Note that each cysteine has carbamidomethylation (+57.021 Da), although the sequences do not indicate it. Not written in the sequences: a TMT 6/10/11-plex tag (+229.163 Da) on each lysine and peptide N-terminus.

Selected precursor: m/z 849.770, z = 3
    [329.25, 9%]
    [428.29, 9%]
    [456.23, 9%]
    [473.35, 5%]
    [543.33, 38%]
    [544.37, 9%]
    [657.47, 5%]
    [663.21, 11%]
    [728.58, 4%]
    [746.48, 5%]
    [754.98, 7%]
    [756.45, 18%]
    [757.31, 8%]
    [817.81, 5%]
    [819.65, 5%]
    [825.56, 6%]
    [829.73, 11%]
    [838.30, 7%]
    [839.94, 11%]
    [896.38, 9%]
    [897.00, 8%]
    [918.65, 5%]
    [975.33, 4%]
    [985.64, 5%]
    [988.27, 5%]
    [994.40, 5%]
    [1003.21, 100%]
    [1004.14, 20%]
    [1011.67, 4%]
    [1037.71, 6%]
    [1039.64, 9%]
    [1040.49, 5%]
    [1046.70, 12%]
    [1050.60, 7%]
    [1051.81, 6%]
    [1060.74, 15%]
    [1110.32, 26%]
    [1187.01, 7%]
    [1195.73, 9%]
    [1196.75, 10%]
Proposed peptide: VVN[+0.9840]GGVPWPSPCPSPSSRPPSR (0.90)
Modifications: deamidation on N3 | Formula: C109[13C]4H176N31[15N]O33S | Calculated monoisotopic mass: 2546.2903 Da | Intensity explained: 74% | Bond coverage: 8 of 21 | Protein: Ataxin-2 (ATXN2, Q99700) | Protein positions: 545-566 | Species: Homo sapiens | Order taken from the database: P7-W8, P9-R18, P19-S21
Interpreted peaks: 1003.21 is y19^2, 543.33 is b3, 1110.32 is y21^2, 756.45 is b6, 1060.74 is y20^2, 1046.70 is b18^2, 663.21 is y12^2 or y19-H2O^3, 1039.64 is b8, 428.29 is b2, 544.37 is b3 M+1, 456.23 is y4, 329.25 is b1, 1195.73 is a10, 896.38 is y16^2, 757.31 is b6 M+1, 1187.01 is b21^2, 754.98 is y14^2, 1050.60 is y10-NH3, 1037.71 is b18-H2O^2, 825.56 is a7, 1040.49 is b8 M+1, 657.47 is b5, 1011.67 is a8

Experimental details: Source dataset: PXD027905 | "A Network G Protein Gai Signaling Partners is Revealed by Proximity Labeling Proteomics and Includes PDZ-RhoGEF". The biological source of the sample is Homo sapiens. Digest: trypsin. Tandem mass spectra were obtained on Orbitrap Fusion by means of CID fragmentation. Fragments were measured at unit resolution, so match them within 0.5 m/z.